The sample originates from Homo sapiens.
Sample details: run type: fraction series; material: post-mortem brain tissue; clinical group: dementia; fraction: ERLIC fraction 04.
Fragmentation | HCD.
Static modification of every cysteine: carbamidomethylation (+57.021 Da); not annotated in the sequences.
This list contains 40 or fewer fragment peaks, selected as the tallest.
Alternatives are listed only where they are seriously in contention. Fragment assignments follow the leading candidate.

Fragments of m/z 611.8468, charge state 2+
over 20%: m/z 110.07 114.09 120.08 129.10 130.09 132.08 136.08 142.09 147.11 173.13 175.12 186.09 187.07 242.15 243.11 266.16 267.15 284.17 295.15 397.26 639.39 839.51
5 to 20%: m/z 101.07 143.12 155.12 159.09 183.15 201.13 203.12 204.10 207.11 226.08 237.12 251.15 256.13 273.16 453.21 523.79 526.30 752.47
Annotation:
y(1) +K	147.11
y(2) +H	284.17
y(3) +L	397.26
y(4) +E	526.30
y(5) +L	639.39
y(6) +L	752.47
y(7) +S	839.51
b(1) +[Acetyl]-V	142.09
b(2) +N	256.13
y(1)-H2O	129.10
y(1)-NH3	130.09
y(2)-H2O	266.16
b(4)-H2O	453.21
a(1)	114.09
internal SL-CO	173.13
internal SL	201.13
internal NQ	243.11
internal LH	251.15
immonium Q	101.07
immonium H	110.07
Match: [Acetyl]-VNQSLLELHK
Probability: 99%
PTMs: acetylation on the N-terminus | Theoretical neutral mass: 1221.6717 Da | Matched intensity: 54% | Protein's organism: Homo sapiens | Order taken from the database: none